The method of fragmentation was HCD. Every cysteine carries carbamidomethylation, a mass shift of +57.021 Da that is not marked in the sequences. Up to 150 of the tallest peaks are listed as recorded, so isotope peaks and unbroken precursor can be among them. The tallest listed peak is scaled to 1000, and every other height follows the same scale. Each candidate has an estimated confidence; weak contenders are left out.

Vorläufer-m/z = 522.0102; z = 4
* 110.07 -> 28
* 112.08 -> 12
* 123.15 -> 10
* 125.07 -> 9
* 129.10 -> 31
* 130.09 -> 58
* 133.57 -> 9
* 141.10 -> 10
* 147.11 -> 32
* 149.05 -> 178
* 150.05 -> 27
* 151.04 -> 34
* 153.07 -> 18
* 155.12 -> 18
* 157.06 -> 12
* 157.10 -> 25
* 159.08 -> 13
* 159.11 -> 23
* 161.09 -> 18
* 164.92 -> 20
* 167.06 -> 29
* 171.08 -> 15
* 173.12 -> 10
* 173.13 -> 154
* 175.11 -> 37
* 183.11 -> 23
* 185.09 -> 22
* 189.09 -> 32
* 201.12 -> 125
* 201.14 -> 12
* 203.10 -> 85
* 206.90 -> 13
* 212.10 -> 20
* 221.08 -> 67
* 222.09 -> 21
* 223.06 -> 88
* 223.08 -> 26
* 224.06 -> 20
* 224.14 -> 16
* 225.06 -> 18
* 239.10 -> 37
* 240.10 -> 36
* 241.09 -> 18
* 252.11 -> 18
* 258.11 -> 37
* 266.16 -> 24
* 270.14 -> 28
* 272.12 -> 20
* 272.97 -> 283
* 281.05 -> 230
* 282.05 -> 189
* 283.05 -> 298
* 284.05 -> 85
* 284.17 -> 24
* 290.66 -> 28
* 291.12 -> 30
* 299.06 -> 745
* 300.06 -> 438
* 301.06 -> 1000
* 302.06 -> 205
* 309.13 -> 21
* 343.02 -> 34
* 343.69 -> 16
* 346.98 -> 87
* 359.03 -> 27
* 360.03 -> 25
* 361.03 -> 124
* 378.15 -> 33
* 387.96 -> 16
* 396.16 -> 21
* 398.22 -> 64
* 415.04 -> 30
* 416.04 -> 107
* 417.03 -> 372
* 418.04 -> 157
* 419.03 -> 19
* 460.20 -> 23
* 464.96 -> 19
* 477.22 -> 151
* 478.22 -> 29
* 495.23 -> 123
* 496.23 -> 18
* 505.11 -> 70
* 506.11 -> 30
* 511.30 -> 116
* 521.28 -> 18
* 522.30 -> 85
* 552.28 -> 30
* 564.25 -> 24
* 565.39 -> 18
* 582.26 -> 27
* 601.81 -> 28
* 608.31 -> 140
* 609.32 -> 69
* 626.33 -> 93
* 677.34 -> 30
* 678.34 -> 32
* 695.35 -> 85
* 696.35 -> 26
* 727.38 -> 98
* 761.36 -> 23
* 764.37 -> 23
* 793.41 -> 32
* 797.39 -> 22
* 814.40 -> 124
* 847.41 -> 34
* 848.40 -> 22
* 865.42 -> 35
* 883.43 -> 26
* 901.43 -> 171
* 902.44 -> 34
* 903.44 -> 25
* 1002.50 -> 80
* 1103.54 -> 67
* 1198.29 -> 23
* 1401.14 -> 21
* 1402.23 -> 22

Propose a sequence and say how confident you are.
{"GNHSVLSSTVTTSSTDLNHK": 0.99}

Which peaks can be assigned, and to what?
901.43 (y8); 477.22 (b5-H2O); 608.31 (b6); 814.40 (y7); 495.23 (b5); 511.30 (y4); 727.38 (y6); 626.33 (y5); 695.35 (b7); 1002.50 (y9); 609.32 (b6 iso1); 1103.54 (y10); 398.22 (y3); 130.09 (y1-NH3); 865.42 (b9-H2O); 902.44 (y8 iso1); 378.15 (b4-H2O); 147.11 (y1); 129.10 (y1-H2O); 552.28 (y10 2+); 677.34 (b7-H2O); 291.12 (b3-H2O); 478.22 (b5-H2O iso1); 601.81 (y11 2+); 110.07 (imm H); 883.43 (b9); 284.17 (y2); 266.16 (y2-H2O); 764.37 (b8-H2O); 797.39 (y7-NH3); 309.13 (b3); 396.16 (b4); 496.23 (b5 iso1)